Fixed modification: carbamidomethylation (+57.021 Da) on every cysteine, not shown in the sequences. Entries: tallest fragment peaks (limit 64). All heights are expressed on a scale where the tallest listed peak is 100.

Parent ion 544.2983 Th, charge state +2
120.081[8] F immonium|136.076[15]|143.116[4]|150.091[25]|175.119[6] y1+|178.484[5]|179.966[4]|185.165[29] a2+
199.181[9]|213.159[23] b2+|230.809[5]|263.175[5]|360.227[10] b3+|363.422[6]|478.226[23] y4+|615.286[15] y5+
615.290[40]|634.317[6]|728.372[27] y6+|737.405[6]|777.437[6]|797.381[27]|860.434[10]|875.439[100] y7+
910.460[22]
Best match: LVFLHSSER (99%)
Modifications: none
Formula: C49H78N14O14
Monoisotopic mass: 1086.5822 Da
Precursor mass error: -0.1 ppm
Explained intensity: 55%
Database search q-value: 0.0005
From protein: Calpain-A-like isoform X1 (LOC113505203, A0A7E5WS40)
Position in protein: 354-362
Taxon: Trichoplusia ni
Neutral mass: 1086.582 Da
Stretches of unproven order: L1-V2, S6-E8

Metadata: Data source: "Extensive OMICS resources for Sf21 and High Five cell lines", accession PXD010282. Species listed for the study: Spodoptera frugiperda and Trichoplusia ni. Sample details: strain: High Five; material: cells; extract: tryptic peptides, high pH reversed-phase prefractionated; method: MaxQuant Andromeda peak list, HCD FTMS. The protein sample was treated with trypsin for digestion. Multiply charged fragments may be listed at their singly charged m/z, since the data were charge-deconvoluted.